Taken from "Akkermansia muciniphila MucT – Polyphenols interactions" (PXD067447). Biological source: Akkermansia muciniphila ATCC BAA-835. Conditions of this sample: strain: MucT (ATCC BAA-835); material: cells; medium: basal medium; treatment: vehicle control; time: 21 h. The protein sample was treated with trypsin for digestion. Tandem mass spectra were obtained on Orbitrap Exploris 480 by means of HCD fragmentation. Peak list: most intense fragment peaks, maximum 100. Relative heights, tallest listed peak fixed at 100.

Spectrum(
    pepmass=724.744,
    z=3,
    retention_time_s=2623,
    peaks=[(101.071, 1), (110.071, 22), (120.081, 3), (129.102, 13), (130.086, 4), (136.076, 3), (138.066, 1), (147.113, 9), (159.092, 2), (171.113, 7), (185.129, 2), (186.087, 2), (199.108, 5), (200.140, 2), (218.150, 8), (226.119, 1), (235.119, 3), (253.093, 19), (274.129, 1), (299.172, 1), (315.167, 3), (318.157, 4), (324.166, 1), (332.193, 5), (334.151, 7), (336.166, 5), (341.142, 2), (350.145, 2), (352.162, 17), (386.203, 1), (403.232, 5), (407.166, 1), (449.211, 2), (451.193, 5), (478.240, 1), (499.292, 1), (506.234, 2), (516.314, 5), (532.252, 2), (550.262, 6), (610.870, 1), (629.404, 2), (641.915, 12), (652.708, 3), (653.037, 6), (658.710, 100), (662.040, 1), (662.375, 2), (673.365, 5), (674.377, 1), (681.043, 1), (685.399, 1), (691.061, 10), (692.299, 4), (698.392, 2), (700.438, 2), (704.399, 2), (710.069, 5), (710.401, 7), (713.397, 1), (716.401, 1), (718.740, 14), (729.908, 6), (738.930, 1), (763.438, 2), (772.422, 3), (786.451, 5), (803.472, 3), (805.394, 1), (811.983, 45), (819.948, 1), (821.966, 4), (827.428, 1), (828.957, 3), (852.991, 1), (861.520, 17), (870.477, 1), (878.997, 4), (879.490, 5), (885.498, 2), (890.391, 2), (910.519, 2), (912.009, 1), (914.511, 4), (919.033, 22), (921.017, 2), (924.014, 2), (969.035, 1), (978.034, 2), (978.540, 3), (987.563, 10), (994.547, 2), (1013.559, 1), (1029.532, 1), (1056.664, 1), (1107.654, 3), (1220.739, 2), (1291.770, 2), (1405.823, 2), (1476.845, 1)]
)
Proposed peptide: TPHDVPQDILSRLAILANAK
Probability correct: 99%
Lower-ranked matches: n/a
Elemental formula: C96H162N28O29 | Backbone bonds with an ion: 15 of 19 | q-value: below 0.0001 | Taxon: Akkermansia muciniphila | Measured neutral mass: 2171.210 Da | Order not fixed by the main ion series: Q7-D8, S11-L13
Peaks accounted for:
| m/z | ion |
|---|---|
| 147.113 | y1+ |
| 218.150 | y2+ |
| 332.193 | y3+ |
| 403.232 | y4+ |
| 516.314 | y5+ |
| 629.404 | y6+ |
| 700.438 | y7+ |
| 1056.664 | y10+ |
| 641.915 | y12++ |
| 811.983 | y15++ |
| 861.520 | y16++ |
| 919.033 | y17++ |
| 987.563 | y18++ |
| 658.710 | y18+++ |
| 691.061 | y19+++ |
| 199.108 | b2+ |
| 336.166 | b3+ |
| 451.193 | b4+ |
| 550.262 | b5+ |
| 324.166 | b6++ |
| 890.391 | b8+ |
| 772.422 | b14++ |
| 828.957 | b15++ |
| 885.498 | b16++ |
| 921.017 | b17++ |
| 978.034 | b18++ |
| 1013.559 | b19++ |
| 129.102 | y1-H2O+ |
| 130.086 | y1-NH3+ |
| 200.140 | y2-H2O+ |
| 315.167 | y3-NH3+ |
| 386.203 | y4-NH3+ |
| 499.292 | y5-NH3+ |
| 803.472 | y15-NH3++ |
| 910.519 | y17-NH3++ |
| 318.157 | b3-H2O+ |
| 532.252 | b5-H2O+ |
| 819.948 | b15-H2O++ |
| 912.009 | b17-H2O++ |
| 969.035 | b18-H2O++ |
| 171.113 | a2+ |
| 718.740 | p-H2O+++ |
| 185.129 | int. LA |
| 186.087 | int. AN |
| 226.119 | int. PQ |
| 235.119 | int. PH |
| 253.093 | int. HD |
| 299.172 | int. LAN |
| 350.145 | int. PHD |
| 352.162 | int. HDV |
| 101.071 | imm. Q |
| 110.071 | imm. H |
| 978.540 | b18++ M+1 |